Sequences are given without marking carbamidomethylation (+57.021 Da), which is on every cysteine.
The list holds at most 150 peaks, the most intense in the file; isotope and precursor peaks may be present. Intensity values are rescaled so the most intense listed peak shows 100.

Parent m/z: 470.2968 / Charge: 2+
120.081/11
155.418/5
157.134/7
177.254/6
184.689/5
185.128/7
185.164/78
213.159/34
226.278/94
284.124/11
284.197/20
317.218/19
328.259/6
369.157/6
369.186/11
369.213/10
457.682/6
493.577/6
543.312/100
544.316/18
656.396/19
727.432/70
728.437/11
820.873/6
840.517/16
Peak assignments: y3 = 317.218; y5 = 543.312; y6 = 656.396; y7 = 727.432; y8 = 840.517; b2 = 213.159; b3 = 284.197; a2 = 185.164; int. LA-CO = 157.134; int. LA = 185.128; int. PEG = 284.124; y5 isotope = 544.316; y7 isotope = 728.437
Possible peptides:
* VLAIPEGLK - very high
Modifications: none
Formula: C44H78N10O12
Calculated mass: 938.5801 Da
Precursor error: -1.1 ppm
Intensity explained: 70%
Bond coverage: 5 of 8
Organism: Chlamydomonas reinhardtii
Measured neutral mass: 938.579 Da

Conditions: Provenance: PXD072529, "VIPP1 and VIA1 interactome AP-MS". The study's record names Synechocystis sp. PCC 6803 and Chlamydomonas reinhardtii. The sample: extract: co-immunoprecipitation eluate, in-gel trypsin digest. Proteolysis: trypsin. Fragmented by HCD.